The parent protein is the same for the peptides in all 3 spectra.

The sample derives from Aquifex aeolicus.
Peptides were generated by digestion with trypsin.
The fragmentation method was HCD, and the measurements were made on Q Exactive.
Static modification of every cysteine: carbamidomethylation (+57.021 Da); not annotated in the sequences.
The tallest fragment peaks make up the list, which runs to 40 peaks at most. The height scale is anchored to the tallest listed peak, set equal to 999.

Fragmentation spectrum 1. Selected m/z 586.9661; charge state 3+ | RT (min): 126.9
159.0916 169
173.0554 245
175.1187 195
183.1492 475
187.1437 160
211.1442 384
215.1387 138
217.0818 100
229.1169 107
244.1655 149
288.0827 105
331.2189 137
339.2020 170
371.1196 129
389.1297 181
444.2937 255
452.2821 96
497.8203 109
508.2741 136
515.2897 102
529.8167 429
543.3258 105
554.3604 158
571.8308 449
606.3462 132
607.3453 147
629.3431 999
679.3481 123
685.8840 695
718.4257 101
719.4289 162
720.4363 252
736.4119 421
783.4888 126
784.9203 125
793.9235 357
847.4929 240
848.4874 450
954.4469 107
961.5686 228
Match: GDDTIDLLEVDIERR (prob. 99%)
Fragment annotation:
m/z 173.0554: b2
m/z 175.1187: y1
m/z 187.1437: int. TI-CO
m/z 215.1387: int. TI
m/z 217.0818: int. DT
m/z 229.1169: int. ID
m/z 288.0827: b3
m/z 331.2189: y2
m/z 371.1196: b4-H2O
m/z 389.1297: b4
m/z 515.2897: y8++
m/z 571.8308: y9++
m/z 629.3431: y10++
m/z 685.8840: y11++
m/z 736.4119: y12++
m/z 784.9203: y13-H2O++
m/z 793.9235: y13++
m/z 954.4469: b9-H2O

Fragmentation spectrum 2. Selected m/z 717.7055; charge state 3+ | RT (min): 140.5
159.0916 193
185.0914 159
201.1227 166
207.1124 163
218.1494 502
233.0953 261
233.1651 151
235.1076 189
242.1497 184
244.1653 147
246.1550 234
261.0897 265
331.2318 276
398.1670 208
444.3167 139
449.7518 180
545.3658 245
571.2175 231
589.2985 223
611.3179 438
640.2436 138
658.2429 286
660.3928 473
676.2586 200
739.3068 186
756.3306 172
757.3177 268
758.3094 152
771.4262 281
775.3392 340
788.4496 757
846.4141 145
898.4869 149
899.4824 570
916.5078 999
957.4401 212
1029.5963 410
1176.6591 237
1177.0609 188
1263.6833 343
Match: EMVNDSVISFIQQDTLLAK (prob. 99%)
Fragment annotation:
m/z 201.1227: y2-NH3
m/z 207.1124: int. SF-CO
m/z 218.1494: y2
m/z 233.0953: a2
m/z 235.1076: int. SF
m/z 242.1497: int. IQ
m/z 261.0897: b2
m/z 331.2318: y3
m/z 444.3167: y4
m/z 449.7518: y8-H2O++
m/z 545.3658: y5
m/z 571.2175: b5-H2O
m/z 658.2429: b6-H2O
m/z 660.3928: y6
m/z 676.2586: b6
m/z 757.3177: b7-H2O
m/z 771.4262: y7-NH3
m/z 788.4496: y7
m/z 899.4824: y8-NH3
m/z 916.5078: y8
m/z 957.4401: b9-H2O
m/z 1029.5963: y9
m/z 1176.6591: y10
m/z 1263.6833: y11

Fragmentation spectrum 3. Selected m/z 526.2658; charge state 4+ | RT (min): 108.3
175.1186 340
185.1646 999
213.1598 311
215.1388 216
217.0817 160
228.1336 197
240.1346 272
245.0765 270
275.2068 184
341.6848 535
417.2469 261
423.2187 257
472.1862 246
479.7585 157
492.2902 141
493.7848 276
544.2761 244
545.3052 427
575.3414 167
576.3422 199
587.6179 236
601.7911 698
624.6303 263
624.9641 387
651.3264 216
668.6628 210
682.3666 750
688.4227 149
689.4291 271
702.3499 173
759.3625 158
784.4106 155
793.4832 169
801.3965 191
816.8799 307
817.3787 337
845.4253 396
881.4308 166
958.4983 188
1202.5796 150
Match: VIEKDDTVDELYHQLER (prob. 99%)
Fragment annotation:
m/z 175.1186: y1
m/z 185.1646: a2
m/z 213.1598: b2
m/z 217.0817: int. DT
m/z 245.0765: int. DE
m/z 341.6848: y5++
m/z 417.2469: y3
m/z 423.2187: y6++
m/z 479.7585: y7++
m/z 544.2761: y8++
m/z 545.3052: y4
m/z 587.6179: y14+++
m/z 601.7911: y9++
m/z 651.3264: y10++
m/z 682.3666: y5
m/z 759.3625: y12++
m/z 801.3965: b7
m/z 816.8799: y13++
m/z 817.3787: y13++ iso1
m/z 845.4253: y6
m/z 958.4983: y7
m/z 1202.5796: y9

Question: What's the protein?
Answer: Phosphate-specific transport system accessory protein PhoU homolog (phoU, O67053).

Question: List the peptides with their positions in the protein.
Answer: GDDTIDLLEVDIERR (46-60), EMVNDSVISFIQQDTLLAK (126-144), VIEKDDTVDELYHQLER (146-162).

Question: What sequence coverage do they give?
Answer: The protein has 221 residues and they cover 51 of them (23%).